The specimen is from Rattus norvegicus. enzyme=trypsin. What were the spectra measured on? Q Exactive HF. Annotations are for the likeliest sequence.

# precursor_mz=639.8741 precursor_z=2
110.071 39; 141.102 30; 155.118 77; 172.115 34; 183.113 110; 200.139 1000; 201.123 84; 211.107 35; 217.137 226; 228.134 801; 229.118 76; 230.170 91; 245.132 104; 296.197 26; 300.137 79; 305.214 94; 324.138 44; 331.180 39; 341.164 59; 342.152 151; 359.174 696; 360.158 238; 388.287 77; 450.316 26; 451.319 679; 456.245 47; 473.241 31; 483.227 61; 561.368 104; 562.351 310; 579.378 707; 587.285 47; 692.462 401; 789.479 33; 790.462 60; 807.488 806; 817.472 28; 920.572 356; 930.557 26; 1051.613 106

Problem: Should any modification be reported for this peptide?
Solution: Yes, the peptide carries a TMTpro tag on K8.

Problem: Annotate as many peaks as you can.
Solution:
* 451.319 = y1
* 579.378 = y2
* 692.462 = y3
* 807.488 = y4
* 920.572 = y5
* 1051.613 = y6
* 228.134 = b2
* 359.174 = b3
* 587.285 = b5
* 561.368 = y2-H2O
* 562.351 = y2-NH3
* 789.479 = y4-H2O
* 790.462 = y4-NH3
* 211.107 = b2-NH3
* 341.164 = b3-H2O
* 342.152 = b3-NH3
* 200.139 = a2
* 331.180 = a3
* 201.123 = internal-ID-CO
* 217.137 = internal-LM-CO
* 229.118 = internal-ID
* 245.132 = internal-LM
* 360.158 = internal-MID
* 473.241 = internal-LMID
* 305.214 = cleaved tag

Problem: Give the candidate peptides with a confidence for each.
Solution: NLMIDIQK(+304.21) [confident]

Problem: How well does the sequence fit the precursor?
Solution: We calculate m/z 639.8742, so the error is -0.1 ppm.

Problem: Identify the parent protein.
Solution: Cell adhesion molecule 1 (Cadm1, Q6AYP5), residues 149 to 156.

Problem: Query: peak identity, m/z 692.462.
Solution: The peak at m/z 692.462 is y3: the last 3 residues (IQK), charge 1+.